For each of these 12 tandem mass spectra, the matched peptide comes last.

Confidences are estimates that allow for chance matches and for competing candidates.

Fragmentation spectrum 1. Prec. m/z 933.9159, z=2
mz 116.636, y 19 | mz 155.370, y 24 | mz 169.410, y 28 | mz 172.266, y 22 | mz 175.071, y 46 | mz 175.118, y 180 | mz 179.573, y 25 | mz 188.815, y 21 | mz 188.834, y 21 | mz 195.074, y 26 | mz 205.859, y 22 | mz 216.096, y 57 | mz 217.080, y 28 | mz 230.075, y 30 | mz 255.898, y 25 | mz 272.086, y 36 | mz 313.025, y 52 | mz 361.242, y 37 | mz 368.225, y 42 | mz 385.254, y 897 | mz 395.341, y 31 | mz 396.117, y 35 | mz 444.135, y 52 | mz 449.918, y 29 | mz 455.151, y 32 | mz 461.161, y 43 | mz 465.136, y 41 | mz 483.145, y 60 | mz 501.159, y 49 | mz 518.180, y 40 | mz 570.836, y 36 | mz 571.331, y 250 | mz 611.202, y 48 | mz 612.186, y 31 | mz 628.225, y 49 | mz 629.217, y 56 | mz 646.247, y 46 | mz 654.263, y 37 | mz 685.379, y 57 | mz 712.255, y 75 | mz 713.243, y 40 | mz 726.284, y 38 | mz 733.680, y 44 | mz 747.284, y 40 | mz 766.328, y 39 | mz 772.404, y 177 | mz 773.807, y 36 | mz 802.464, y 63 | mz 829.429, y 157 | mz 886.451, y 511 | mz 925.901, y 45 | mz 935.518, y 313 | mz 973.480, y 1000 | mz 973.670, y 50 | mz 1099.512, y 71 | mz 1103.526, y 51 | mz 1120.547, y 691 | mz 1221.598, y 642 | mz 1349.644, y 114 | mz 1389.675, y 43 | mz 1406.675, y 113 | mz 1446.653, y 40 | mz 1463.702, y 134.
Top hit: SSDNGGQTFSGGSNWPLR (confidence 0.99)
Labelled peaks: 175.118 (y1); 385.254 (y3); 571.331 (y4); 685.379 (y5); 772.404 (y6); 829.429 (y7); 886.451 (y8); 973.480 (y9); 1120.547 (y10); 1221.598 (y11); 1349.644 (y12); 1406.675 (y13); 1463.702 (y14); 175.071 (b2); 461.161 (b5); 518.180 (b6); 646.247 (b7); 747.284 (b8); 368.225 (y3-NH3); 1103.526 (y10-NH3); 1446.653 (y14-NH3); 272.086 (b3-H2O); 444.135 (b5-NH3); 501.159 (b6-NH3); 628.225 (b7-H2O); 629.217 (b7-NH3); 230.075 (internal DN)

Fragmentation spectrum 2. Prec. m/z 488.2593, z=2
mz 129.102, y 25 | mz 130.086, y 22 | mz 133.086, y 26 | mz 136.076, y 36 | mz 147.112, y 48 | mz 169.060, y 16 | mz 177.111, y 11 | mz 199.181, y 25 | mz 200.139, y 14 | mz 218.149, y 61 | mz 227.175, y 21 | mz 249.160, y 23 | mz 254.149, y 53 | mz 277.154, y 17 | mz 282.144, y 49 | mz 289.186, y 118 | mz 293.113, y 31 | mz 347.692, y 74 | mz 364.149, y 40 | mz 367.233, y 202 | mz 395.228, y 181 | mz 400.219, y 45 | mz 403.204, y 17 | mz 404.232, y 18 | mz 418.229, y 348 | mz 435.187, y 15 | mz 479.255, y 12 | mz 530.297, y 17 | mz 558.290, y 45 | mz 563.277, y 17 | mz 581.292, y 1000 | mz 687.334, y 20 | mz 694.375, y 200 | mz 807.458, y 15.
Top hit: (pyro)-QGLLYEAAK (confidence 0.99)
Labelled peaks: 147.112 (y1); 218.149 (y2); 289.186 (y3); 418.229 (y4); 581.292 (y5); 694.375 (y6); 347.692 (y6(2+)); 807.458 (y7); 404.232 (y7(2+)); 169.060 (b2); 282.144 (b3); 395.228 (b4); 558.290 (b5); 687.334 (b6); 129.102 (y1-H2O); 130.086 (y1-NH3); 200.139 (y2-H2O); 400.219 (y4-H2O); 563.277 (y5-H2O); 254.149 (a3); 367.233 (a4); 530.297 (a5); 479.255 (precursor-H2O(2+)); 199.181 (internal LL-CO); 227.175 (internal LL); 249.160 (internal LY-CO); 277.154 (internal LY); 293.113 (internal YE); 364.149 (internal YEA); 435.187 (internal YEAA); 136.076 (imm Y)

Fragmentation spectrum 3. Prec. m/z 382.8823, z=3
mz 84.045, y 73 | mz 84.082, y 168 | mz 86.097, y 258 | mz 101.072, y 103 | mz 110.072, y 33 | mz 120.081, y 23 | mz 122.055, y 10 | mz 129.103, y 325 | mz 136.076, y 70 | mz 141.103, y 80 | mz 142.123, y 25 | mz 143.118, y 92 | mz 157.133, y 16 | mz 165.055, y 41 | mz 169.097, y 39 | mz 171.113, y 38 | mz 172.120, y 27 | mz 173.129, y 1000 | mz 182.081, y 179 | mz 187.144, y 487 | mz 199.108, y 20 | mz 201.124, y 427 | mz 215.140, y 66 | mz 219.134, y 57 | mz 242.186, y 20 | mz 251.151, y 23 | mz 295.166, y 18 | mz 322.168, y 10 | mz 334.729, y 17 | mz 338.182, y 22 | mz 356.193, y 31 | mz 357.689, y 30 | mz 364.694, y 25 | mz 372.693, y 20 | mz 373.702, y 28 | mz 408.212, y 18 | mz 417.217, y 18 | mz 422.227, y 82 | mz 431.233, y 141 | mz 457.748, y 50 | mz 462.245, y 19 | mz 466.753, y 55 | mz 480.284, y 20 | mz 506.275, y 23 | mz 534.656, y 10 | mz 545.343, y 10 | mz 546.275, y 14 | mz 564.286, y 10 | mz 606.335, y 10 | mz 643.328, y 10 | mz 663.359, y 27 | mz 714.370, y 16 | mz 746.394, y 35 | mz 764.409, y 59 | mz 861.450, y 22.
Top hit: TIAPTGHLHTV (confidence 0.99)
Labelled peaks: 219.134 (y2); 356.193 (y3); 606.335 (y5); 663.359 (y6); 764.409 (y7); 861.450 (y8); 431.233 (y8(2+)); 466.753 (y9(2+)); 215.140 (b2); 201.124 (y2-H2O); 338.182 (y3-H2O); 746.394 (y7-H2O); 373.702 (y7-H2O(2+)); 422.227 (y8-H2O(2+)); 457.748 (y9-H2O(2+)); 506.275 (b10-H2O(2+)); 187.144 (a2); 141.103 (internal AP-CO); 169.097 (internal AP); 171.113 (internal PT-CO); 199.108 (internal PT); 251.151 (internal HL); 643.328 (internal PTGHLH); 86.097 (imm L/I); 110.072 (imm H)

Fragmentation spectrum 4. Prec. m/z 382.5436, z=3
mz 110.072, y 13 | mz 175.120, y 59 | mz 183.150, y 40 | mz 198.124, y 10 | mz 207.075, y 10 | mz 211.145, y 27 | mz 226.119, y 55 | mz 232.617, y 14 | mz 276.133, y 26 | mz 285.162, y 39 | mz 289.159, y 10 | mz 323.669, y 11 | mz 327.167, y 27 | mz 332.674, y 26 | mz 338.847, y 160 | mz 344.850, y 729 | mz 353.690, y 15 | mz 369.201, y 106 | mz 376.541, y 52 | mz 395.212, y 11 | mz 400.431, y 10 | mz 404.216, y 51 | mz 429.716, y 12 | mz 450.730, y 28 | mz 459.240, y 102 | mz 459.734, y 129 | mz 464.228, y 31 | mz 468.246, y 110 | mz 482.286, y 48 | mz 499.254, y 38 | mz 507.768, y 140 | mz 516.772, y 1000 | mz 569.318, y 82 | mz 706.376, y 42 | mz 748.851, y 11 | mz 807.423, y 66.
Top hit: LPQTHSLGHR (confidence 0.99)
Labelled peaks: 175.120 (y1); 369.201 (y3); 482.286 (y4); 569.318 (y5); 285.162 (y5(2+)); 706.376 (y6); 353.690 (y6(2+)); 807.423 (y7); 404.216 (y7(2+)); 468.246 (y8(2+)); 516.772 (y9(2+)); 344.850 (y9(3+)); 211.145 (b2); 289.159 (b5(2+)); 332.674 (b6(2+)); 395.212 (y7-H2O(2+)); 459.240 (y8-H2O(2+)); 459.734 (y8-NH3(2+)); 507.768 (y9-H2O(2+)); 323.669 (b6-H2O(2+)); 183.150 (a2); 376.541 (precursor-H2O(3+)); 198.124 (internal PQ-CO); 226.119 (internal PQ); 327.167 (internal PQT); 464.228 (internal PQTH); 110.072 (imm H)

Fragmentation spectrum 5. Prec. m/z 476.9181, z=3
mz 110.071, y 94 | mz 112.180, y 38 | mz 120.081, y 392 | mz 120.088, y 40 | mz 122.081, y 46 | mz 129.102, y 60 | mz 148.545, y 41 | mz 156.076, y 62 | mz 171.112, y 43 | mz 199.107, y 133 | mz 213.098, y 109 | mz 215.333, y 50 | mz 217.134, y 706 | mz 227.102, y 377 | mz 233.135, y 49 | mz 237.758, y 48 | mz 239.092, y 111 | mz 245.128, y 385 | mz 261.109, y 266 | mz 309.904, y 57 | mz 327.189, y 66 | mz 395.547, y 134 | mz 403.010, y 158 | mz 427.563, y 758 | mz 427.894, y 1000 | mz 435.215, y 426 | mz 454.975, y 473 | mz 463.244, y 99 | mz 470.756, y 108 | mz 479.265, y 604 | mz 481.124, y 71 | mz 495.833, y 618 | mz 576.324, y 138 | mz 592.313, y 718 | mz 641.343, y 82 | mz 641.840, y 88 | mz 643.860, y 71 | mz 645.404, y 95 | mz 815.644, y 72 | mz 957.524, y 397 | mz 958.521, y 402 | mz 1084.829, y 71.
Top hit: FPPEPNGILHIGH with an M+1 precursor (confidence 0.90)
Labelled peaks: 156.076 (y1); 213.098 (y2); 463.244 (y4); 576.324 (y5); 957.524 (y9); 479.265 (y9(2+)); 592.313 (y11(2+)); 427.563 (y12(3+)); 245.128 (b2); 470.756 (y9-NH3(2+)); 217.134 (a2); 110.071 (imm H); 120.081 (imm F); 427.894 (y12(3+) isotope); 958.521 (y9 isotope)

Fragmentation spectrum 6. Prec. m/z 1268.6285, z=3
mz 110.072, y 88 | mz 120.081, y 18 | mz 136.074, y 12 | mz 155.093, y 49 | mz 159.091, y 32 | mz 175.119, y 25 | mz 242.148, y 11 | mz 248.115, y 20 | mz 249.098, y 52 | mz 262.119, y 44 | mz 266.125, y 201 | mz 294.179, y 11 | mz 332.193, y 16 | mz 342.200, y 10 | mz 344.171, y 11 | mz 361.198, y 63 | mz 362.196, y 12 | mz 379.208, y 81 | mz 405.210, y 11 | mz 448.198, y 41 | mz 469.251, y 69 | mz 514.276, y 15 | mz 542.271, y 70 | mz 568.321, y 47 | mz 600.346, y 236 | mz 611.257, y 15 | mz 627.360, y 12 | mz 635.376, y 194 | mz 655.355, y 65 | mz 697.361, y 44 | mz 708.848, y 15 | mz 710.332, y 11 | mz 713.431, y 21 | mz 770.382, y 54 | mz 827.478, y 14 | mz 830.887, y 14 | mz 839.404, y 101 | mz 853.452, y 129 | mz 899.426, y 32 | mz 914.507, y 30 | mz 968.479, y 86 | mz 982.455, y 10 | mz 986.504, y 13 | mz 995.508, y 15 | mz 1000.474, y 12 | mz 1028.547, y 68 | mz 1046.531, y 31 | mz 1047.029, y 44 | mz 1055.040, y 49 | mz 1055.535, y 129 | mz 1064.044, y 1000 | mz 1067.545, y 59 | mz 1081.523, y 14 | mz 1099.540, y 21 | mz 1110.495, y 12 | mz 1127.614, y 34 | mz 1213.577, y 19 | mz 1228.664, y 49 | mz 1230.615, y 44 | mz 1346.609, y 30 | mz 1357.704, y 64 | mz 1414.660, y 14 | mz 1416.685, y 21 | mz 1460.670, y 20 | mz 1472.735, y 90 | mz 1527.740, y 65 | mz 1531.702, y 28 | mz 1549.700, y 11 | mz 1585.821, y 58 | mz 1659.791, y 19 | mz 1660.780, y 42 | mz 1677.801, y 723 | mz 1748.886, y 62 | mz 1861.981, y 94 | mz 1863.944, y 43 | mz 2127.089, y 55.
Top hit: (ac)-NENVVNEYSSELEKHQLYIDETVNSNIPTNLR (confidence 0.90)
Labelled peaks: 175.119 (y1); 600.346 (y5); 713.431 (y6); 827.478 (y7); 914.507 (y8); 1028.547 (y9); 1127.614 (y10); 1228.664 (y11); 1357.704 (y12); 1472.735 (y13); 1585.821 (y14); 1748.886 (y15); 1861.981 (y16); 995.508 (y17(2+)); 2127.089 (y18); 1064.044 (y18(2+)); 986.504 (y17-H2O(2+)); 1055.040 (y18-H2O(2+)); 1055.535 (y18-NH3(2+)); 242.148 (internal QL); 266.125 (internal HQ); 379.208 (internal HQL); 405.210 (internal QLY); 542.271 (internal HQLY); 110.072 (imm H); 136.074 (imm Y)

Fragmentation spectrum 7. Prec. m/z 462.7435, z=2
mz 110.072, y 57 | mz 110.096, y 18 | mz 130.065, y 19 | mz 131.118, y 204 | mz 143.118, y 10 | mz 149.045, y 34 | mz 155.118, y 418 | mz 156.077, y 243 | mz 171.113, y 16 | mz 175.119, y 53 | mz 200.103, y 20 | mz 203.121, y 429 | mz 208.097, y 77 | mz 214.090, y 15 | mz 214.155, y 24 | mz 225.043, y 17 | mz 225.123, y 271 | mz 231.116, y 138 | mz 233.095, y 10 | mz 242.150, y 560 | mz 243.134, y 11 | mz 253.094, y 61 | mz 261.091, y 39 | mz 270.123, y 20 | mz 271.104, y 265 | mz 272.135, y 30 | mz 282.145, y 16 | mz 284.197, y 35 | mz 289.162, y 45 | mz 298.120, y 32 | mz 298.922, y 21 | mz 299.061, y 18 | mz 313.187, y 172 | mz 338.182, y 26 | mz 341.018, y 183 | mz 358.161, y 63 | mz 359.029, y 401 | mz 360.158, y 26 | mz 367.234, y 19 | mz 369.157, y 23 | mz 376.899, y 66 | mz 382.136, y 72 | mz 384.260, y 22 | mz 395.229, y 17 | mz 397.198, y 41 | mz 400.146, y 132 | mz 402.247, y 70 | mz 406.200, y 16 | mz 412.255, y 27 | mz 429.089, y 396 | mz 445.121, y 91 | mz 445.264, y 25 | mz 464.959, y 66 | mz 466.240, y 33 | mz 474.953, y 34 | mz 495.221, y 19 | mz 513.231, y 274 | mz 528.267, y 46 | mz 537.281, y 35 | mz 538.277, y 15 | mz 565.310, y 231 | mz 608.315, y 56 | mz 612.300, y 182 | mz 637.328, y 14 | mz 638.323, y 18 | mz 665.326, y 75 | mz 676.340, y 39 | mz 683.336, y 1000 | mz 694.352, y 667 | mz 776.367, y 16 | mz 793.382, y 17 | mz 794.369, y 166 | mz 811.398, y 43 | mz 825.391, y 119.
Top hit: IQAVLEDH (confidence 0.99)
Labelled peaks: 156.077 (y1); 271.104 (y2); 400.146 (y3); 513.231 (y4); 612.300 (y5); 683.336 (y6); 811.398 (y7); 406.200 (y7(2+)); 242.150 (b2); 313.187 (b3); 412.255 (b4); 253.094 (y2-H2O); 382.136 (y3-H2O); 495.221 (y4-H2O); 665.326 (y6-H2O); 793.382 (y7-H2O); 794.369 (y7-NH3); 397.198 (y7-H2O(2+)); 225.123 (b2-NH3); 395.229 (b4-NH3); 214.155 (a2); 384.260 (a4); 143.118 (internal AV-CO); 171.113 (internal AV); 200.103 (internal QA); 243.134 (internal LE); 284.197 (internal AVL); 358.161 (internal LED); 110.072 (imm H)

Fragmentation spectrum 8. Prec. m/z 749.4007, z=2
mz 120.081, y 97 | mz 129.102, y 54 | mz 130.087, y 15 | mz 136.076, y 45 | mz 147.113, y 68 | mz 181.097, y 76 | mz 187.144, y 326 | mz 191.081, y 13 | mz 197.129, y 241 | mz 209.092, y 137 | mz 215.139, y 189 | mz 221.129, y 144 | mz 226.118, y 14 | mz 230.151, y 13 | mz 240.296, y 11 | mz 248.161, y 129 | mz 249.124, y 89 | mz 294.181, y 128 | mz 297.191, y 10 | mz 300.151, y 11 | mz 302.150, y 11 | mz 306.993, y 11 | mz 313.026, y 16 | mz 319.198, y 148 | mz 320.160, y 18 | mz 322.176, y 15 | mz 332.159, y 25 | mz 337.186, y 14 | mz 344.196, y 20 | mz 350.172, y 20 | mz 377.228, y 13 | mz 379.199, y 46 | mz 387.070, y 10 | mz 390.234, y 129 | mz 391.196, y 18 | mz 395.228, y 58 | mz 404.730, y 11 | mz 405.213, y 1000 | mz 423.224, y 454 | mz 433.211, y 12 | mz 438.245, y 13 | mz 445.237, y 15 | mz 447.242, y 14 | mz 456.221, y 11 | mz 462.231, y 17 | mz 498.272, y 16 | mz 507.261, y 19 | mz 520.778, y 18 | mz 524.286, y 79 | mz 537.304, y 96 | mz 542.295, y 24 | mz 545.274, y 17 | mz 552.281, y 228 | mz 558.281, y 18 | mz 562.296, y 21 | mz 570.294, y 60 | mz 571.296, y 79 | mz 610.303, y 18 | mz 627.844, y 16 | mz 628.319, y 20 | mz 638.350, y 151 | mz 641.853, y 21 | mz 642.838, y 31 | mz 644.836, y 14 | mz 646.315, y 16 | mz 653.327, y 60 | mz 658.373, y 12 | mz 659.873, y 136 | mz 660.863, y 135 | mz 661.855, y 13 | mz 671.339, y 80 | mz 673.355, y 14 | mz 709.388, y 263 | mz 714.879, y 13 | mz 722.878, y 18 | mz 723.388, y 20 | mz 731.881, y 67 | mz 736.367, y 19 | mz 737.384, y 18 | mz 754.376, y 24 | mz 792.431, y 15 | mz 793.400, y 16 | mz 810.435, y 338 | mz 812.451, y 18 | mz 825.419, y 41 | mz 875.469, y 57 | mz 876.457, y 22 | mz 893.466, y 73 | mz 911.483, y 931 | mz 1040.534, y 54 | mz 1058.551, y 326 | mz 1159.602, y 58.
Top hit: QPLTFTTATFAATK (confidence 0.99)
Labelled peaks: 147.113 (y1); 248.161 (y2); 319.198 (y3); 390.234 (y4); 537.304 (y5); 638.350 (y6); 709.388 (y7); 810.435 (y8); 911.483 (y9); 1058.551 (y10); 1159.602 (y11); 226.118 (b2); 129.102 (y1-H2O); 130.087 (y1-NH3); 230.151 (y2-H2O); 792.431 (y8-H2O); 893.466 (y9-H2O); 447.242 (y9-H2O(2+)); 1040.534 (y10-H2O); 520.778 (y10-H2O(2+)); 571.296 (y11-H2O(2+)); 627.844 (y12-H2O(2+)); 209.092 (b2-NH3); 322.176 (b3-NH3); 423.224 (b4-NH3); 570.294 (b5-NH3); 671.339 (b6-NH3); 187.144 (internal LT-CO); 197.129 (internal LT-H2O); 215.139 (internal LT); 221.129 (internal TF-CO); 249.124 (internal TF); 302.150 (internal ATF-H2O); 320.160 (internal ATF); 332.159 (internal TFT-H2O); 350.172 (internal TFT); 391.196 (internal ATFA); 120.081 (imm F)

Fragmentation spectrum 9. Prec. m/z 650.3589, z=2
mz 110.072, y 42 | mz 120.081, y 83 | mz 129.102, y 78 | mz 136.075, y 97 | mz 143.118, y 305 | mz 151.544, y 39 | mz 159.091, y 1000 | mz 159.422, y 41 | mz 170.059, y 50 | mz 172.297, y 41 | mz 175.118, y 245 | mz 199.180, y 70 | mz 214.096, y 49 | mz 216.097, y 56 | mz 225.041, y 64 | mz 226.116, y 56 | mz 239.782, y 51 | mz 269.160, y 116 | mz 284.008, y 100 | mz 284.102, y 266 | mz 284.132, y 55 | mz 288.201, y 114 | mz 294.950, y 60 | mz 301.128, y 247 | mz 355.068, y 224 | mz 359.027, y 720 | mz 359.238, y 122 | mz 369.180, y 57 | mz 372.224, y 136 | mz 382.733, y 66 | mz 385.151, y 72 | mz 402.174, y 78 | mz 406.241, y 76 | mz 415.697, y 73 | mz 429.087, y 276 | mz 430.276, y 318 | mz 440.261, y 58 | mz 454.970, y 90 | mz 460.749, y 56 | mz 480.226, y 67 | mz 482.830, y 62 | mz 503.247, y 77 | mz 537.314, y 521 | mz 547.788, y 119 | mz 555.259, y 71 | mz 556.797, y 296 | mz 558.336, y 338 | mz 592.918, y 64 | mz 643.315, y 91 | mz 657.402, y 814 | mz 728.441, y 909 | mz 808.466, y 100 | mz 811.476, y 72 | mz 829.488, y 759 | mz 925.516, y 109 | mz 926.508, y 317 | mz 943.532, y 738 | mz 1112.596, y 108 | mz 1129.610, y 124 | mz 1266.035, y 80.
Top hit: GIWNTAVQAAIR (confidence 0.99)
Labelled peaks: 175.118 (y1); 288.201 (y2); 359.238 (y3); 430.276 (y4); 558.336 (y5); 657.402 (y6); 728.441 (y7); 829.488 (y8); 943.532 (y9); 1129.610 (y10); 643.315 (b6); 811.476 (y8-H2O); 406.241 (y8-H2O(2+)); 925.516 (y9-H2O); 926.508 (y9-NH3); 1112.596 (y10-NH3); 556.797 (y10-NH3(2+)); 555.259 (b5-NH3); 143.118 (a2); 216.097 (internal NT); 301.128 (internal WN); 402.174 (internal WNT); 159.091 (imm W)

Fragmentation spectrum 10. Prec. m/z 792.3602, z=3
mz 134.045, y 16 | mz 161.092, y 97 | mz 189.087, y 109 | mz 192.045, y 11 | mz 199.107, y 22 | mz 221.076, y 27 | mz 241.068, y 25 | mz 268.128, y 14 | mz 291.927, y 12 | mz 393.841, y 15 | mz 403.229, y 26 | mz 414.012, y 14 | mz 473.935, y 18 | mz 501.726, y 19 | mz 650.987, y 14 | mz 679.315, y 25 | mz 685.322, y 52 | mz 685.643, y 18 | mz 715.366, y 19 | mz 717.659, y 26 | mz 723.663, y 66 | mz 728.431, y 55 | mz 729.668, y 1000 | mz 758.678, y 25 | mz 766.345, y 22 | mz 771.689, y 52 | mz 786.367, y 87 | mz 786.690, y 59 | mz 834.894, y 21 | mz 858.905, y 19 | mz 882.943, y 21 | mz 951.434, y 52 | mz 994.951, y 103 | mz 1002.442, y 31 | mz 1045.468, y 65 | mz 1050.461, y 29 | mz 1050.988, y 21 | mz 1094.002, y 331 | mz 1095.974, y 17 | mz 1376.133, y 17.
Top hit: TSPTSGEGARPGGIIHVYGDDSSD (confidence 0.90)
Labelled peaks: 134.045 (y1); 221.076 (y2); 951.434 (y19(2+)); 994.951 (y20(2+)); 1045.468 (y21(2+)); 1094.002 (y22(2+)); 729.668 (y22(3+)); 758.678 (y23(3+)); 189.087 (b2); 268.128 (b3-H2O); 161.092 (a2); 786.690 (precursor-NH3(3+))

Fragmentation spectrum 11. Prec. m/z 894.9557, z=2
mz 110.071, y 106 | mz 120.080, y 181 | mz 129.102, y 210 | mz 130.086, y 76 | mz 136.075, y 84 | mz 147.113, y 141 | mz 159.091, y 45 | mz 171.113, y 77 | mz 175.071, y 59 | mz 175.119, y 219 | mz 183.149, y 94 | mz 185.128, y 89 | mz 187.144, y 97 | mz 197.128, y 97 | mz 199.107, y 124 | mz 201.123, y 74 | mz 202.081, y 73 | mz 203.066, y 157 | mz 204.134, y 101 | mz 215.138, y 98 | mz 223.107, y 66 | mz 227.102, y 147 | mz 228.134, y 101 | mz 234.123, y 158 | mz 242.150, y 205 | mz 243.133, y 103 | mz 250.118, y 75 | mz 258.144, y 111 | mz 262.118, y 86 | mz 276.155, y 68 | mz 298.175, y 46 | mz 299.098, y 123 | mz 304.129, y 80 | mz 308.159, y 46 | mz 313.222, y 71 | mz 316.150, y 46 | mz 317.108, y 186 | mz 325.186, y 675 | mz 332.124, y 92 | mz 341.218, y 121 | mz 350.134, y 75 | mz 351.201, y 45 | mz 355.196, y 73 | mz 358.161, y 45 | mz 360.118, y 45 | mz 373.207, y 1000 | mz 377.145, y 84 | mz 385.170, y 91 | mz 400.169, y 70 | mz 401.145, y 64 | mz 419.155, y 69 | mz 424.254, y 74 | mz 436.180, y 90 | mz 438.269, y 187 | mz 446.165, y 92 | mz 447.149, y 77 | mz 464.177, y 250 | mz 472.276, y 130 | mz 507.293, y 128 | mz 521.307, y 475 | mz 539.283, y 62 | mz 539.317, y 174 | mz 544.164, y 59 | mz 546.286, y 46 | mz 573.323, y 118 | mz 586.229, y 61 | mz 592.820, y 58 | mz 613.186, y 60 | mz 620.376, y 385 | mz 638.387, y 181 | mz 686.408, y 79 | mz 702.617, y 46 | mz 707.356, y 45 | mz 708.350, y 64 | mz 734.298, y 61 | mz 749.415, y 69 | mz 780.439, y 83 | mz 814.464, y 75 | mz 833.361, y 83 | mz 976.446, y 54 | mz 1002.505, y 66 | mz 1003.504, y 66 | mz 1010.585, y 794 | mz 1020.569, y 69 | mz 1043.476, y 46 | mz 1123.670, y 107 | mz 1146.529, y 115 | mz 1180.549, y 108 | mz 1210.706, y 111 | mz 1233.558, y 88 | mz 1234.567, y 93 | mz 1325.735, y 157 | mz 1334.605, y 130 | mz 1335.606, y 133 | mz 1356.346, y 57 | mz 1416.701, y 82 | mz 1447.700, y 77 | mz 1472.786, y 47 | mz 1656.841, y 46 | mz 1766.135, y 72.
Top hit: DSNFDSLPVQITVPEK (confidence 0.99)
Labelled peaks: 147.113 (y1); 276.155 (y2); 373.207 (y3); 472.276 (y4); 573.323 (y5); 686.408 (y6); 814.464 (y7); 1010.585 (y9); 1123.670 (y10); 1210.706 (y11); 1325.735 (y12); 1472.786 (y13); 203.066 (b2); 317.108 (b3); 464.177 (b4); 1416.701 (b13); 129.102 (y1-H2O); 130.086 (y1-NH3); 258.144 (y2-H2O); 355.196 (y3-H2O); 1656.841 (y15-NH3); 299.098 (b3-H2O); 446.165 (b4-H2O); 447.149 (b4-NH3); 175.071 (a2); 436.180 (a4); 298.175 (internal SLP); 316.150 (internal DSL); 325.186 (internal PVQ); 332.124 (internal FDS-H2O); 341.218 (internal VQI); 350.134 (internal FDS); 377.145 (internal NFD); 438.269 (internal LPVQ); 539.317 (internal PVQIT); 638.387 (internal PVQITV); 120.080 (imm F)

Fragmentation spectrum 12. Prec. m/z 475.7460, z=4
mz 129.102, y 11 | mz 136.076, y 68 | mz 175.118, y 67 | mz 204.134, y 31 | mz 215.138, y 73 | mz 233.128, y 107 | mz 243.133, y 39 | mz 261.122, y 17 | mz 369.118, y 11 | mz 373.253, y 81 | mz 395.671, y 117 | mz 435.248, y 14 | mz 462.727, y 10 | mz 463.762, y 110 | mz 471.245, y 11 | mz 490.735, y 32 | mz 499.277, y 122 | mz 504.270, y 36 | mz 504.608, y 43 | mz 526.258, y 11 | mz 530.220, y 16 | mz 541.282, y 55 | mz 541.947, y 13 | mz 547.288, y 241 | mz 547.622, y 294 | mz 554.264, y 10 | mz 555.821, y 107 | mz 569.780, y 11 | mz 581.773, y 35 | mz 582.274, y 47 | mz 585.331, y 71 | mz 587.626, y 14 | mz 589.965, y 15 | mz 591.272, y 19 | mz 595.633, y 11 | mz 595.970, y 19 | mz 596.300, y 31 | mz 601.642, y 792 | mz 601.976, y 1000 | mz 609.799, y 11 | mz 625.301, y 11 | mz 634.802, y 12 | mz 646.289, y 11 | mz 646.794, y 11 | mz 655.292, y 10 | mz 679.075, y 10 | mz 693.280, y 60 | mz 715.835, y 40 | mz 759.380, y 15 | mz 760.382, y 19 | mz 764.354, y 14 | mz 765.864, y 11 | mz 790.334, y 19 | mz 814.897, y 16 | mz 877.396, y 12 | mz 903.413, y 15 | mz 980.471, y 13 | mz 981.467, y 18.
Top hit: PYEREDLAGQRPDVVR (confidence 0.99)
Labelled peaks: 175.118 (y1); 373.253 (y3); 585.331 (y5); 435.248 (y7(2+)); 463.762 (y8(2+)); 499.277 (y9(2+)); 555.821 (y10(2+)); 504.270 (y13(3+)); 547.288 (y14(3+)); 601.642 (y15(3+)); 261.122 (b2); 790.334 (b6); 395.671 (b6(2+)); 903.413 (b7); 764.354 (b13(2+)); 233.128 (a2); 471.245 (precursor-H2O(4+)); 530.220 (internal ERED); 136.076 (imm Y); 504.608 (y13(3+) isotope); 547.622 (y14(3+) isotope); 601.976 (y15(3+) isotope)

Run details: Organism: Homo sapiens. Spectra were acquired by HCD fragmentation.